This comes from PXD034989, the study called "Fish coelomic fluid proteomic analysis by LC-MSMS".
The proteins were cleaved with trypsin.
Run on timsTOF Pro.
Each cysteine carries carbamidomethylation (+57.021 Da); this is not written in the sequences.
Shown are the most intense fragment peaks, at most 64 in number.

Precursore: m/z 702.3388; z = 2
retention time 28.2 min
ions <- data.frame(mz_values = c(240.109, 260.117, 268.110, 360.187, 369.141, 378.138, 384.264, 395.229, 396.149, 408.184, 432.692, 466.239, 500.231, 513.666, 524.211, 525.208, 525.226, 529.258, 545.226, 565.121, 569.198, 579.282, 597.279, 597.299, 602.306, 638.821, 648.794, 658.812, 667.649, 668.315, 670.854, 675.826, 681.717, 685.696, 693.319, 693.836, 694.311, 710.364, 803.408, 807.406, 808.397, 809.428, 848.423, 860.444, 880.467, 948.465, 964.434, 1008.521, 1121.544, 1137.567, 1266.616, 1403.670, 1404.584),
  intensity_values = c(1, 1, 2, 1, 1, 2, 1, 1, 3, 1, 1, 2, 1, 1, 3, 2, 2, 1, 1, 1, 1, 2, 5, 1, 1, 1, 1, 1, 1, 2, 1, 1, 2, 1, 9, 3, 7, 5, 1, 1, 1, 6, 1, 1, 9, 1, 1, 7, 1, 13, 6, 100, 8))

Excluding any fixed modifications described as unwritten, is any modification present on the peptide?
No, none.

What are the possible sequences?
HEEQAVIMQYR
Reliability: 0.99
Lower-ranked matches: none found

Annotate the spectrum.
466.239 y3 | 597.279 y4 | 710.364 y5 | 809.428 y6 | 880.467 y7 | 1008.521 y8 | 1137.567 y9 | 1266.616 y10 | 396.149 b3 | 524.211 b4 | 694.311 b6 | 807.406 b7 | 378.138 b3-H2O | 1403.670 p

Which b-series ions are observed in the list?
b3, b4, b6 and b7.

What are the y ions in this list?
y3, y4, y5, y6, y7, y8, y9 and y10.